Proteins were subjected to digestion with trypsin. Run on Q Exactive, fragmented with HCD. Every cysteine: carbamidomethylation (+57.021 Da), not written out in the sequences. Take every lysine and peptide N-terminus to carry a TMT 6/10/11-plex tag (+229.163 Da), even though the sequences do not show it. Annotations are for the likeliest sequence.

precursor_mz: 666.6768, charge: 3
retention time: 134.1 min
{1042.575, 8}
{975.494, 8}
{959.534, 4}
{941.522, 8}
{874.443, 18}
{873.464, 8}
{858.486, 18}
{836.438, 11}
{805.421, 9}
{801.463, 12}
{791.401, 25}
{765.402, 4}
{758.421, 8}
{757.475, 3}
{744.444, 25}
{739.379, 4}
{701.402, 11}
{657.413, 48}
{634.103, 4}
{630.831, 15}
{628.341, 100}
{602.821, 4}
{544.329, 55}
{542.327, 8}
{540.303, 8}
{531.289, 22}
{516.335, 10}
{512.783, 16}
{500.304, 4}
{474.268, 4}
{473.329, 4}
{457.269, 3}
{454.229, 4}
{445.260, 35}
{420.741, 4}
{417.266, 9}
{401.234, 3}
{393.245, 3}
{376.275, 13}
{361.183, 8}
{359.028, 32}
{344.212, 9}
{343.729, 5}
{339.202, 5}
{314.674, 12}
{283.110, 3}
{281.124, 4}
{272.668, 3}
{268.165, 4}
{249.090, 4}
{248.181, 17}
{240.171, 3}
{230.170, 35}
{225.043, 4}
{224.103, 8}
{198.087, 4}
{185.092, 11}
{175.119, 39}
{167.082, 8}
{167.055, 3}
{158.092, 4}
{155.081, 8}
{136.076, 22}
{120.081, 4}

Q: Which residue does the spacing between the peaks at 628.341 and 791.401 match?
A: It works out to 163.060, which fits tyrosine (Y) (residue mass 163.063).

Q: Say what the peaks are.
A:
| m/z | ion |
|---|---|
| 628.341 | y6 |
| 544.329 | b3 |
| 657.413 | b4 |
| 175.119 | y1 |
| 230.170 | tag ion |
| 445.260 | b2 |
| 791.401 | y7 |
| 744.444 | b5 |
| 531.289 | y5 |
| 136.076 | Y immonium |
| 874.443 | y8-CH4SO |
| 858.486 | b7 |
| 314.674 | y6++ |
| 801.463 | b6 |
| 516.335 | a3 |
| 344.212 | b1 |
| 417.266 | a2 |
| 1042.575 | b9-H2O |
| 361.183 | y3 |
| 155.081 | internal PG |
| 941.522 | b8-H2O |
| 975.494 | y9-CH4SO |
| 339.202 | internal PGIA |
| 158.092 | y1-NH3 |
| 268.165 | internal PGI |
| 454.229 | internal PGIAD |
| 249.090 | internal TM[Oxidation] |
| 959.534 | b8 |
| 474.268 | y4 |

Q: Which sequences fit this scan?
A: NTVLSGGTTM[Oxidation]YPGIADR (firm)

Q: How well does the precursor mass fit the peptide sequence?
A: Taking 666.6770 as the calculated m/z, the error equals -0.3 ppm.

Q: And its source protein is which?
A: Actin, cytoplasmic 2 (ACTG1, P63261), residues 296 to 312; number of other genes with the same peptide: 1.

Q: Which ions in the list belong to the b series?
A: b1, b2, b3, b4, b5, b6, b7 and b8.

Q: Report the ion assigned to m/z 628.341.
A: The ion y6 accounts for m/z 628.341: the last 6 residues (PGIADR), charge 1+.